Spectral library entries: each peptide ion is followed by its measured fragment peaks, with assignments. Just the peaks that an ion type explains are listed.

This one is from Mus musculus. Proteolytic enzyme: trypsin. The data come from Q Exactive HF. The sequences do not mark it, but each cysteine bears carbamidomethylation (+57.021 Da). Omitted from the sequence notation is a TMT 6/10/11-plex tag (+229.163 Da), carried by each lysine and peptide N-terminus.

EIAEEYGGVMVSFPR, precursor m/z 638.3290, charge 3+
136.076   10000 "Imm-Y"
801.419   6123 "b5+"
672.377   5537 "b4+"
255.145   4392 "y2-NH3+"
543.334   4155 "b3+"
736.381   3757 "y6+"
359.213   3694 "b1+"
506.273   3633 "y4+"
472.297   3547 "b2+"
230.170   3228 "whole tag"
605.341   3215 "y5+"
175.119   2030 "y1+"
949.493   1971 "y9+"
1078.525   1959 "b8+"
272.172   1582 "y2+"
1021.505   1401 "b7+"
444.302   1309 "a2+"
120.081   1295 "Imm-F"
203.122   1260 "VM-CO internal"
773.425   1196 "a5+"
644.381   1059 "a4+"
331.218   939 "a1+"
783.408   884 "b5-H2O+"
221.092   861 "YG internal"
402.214   848 "y3-NH3+"
214.119   793 "GGV internal"
892.471   787 "y8+"
419.240   699 "y3+"
964.482   671 "b6+"
158.092   501 "y1-NH3+"
300.137   500 "MVS-H2O internal"
278.113   496 "YGG internal"
231.116   461 "VM internal"
835.450   454 "y7+"
515.339   434 "a3+"
318.148   418 "MVS internal"
201.087   262 "AE internal"
241.082   214 "EE-H2O internal"
1112.555   211 "y10+"
259.092   210 "EE internal"
936.487   169 "a6+"
Reliability: firm, 99%

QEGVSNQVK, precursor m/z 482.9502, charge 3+
376.276   10000 "y1+"
544.294   7422 "b3+"
230.171   6316 "whole tag"
475.345   3299 "y2+"
487.273   2896 "b2+"
358.229   2746 "b1+"
643.363   2430 "b4+"
615.368   2302 "a4+"
586.377   913 "y3-NH3+"
330.234   884 "a1+"
202.083   851 "SN internal"
712.384   775 "b5-H2O+"
730.395   743 "b5+"
459.277   612 "a2+"
184.072   520 "SN-H2O internal"
844.435   475 "b6+"
603.404   465 "y3+"
359.250   388 "y1-NH3+"
516.299   299 "a3+"
526.284   267 "b3-H2O+"
Reliability: firm, 99%

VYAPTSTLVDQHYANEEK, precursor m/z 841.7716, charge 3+
230.170   10000 "whole tag"
376.276   5571 "y1+"
563.339   5244 "b3+"
492.302   3428 "b2+"
819.441   2566 "y5+"
329.239   2472 "b1+"
982.504   2035 "y6+"
748.404   1664 "y4+"
505.318   1517 "y2+"
301.244   1348 "a1+"
949.519   1307 "b7+"
931.508   1273 "b7-H2O+"
761.439   1050 "b5+"
634.361   938 "y3+"
273.135   876 "HY-CO internal"
848.472   791 "b6+"
136.076   781 "Imm-Y"
1276.698   762 "b10+"
1062.604   754 "b8+"
301.130   722 "HY internal"
535.344   612 "a3+"
830.466   524 "b6-H2O+"
186.087   441 "AN internal"
616.350   433 "y3-H2O+"
381.151   422 "DQH internal"
Reliability: good, 90%

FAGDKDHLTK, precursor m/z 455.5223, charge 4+
230.170   10000 "whole tag"
477.323   8599 "y2+"
546.807   6108 "b6++"
376.275   5044 "y1+"
620.324   1777 "b4+"
287.191   1774 "y3-NH3++"
358.264   1615 "y1-H2O+"
590.407   1323 "y3+"
377.238   1267 "b1+"
120.081   936 "Imm-F"
489.294   897 "b5++"
473.292   789 "DK internal"
505.297   681 "b3+"
349.243   659 "a1+"
251.150   648 "HL internal"
459.312   639 "y2-H2O+"
448.275   562 "b2+"
615.338   349 "b7++"
223.155   347 "HL-CO internal"
Reliability: firm, 99%